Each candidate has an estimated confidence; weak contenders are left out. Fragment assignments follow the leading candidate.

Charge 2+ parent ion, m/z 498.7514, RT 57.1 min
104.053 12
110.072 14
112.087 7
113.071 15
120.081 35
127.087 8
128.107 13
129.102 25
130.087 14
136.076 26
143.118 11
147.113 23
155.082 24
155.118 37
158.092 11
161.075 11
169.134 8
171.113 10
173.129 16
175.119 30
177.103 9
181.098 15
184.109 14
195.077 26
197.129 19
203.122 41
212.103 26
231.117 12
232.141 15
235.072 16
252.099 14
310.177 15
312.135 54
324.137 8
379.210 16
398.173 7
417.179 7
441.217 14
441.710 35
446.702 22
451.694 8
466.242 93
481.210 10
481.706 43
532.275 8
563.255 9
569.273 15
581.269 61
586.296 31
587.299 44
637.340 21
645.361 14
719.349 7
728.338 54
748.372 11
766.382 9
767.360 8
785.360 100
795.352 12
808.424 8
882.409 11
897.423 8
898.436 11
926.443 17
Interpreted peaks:
m/z 203.122: a2
m/z 136.076: immonium Y
m/z 129.102: y1-H2O
m/z 147.113: y1
m/z 637.340: y5
m/z 310.177: y2
m/z 441.217: y3
m/z 130.087: y1-NH3
m/z 231.117: b2
m/z 104.053: immonium M
m/z 748.372: y6-H2O
m/z 766.382: y6
m/z 897.423: y7
Top candidate: VMEPVMYK
Probability correct: 99%
Competing matches: none in contention
Chemical formula: C45H73N9O12S2; Calculated mass: 995.4820 Da; Matched intensity: 17%; Bond coverage: 6 of 7; Measured neutral mass: 995.488 Da; Residues the ladder does not order: P4-V5

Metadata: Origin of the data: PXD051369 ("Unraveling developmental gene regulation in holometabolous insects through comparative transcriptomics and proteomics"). The sample derives from Bombyx mori. The sample: material: whole animal; time: pupa, day 3 post-pupation; stage: pupa. Protease: trypsin. Instrument: Orbitrap Exploris 480; fragmentation: HCD.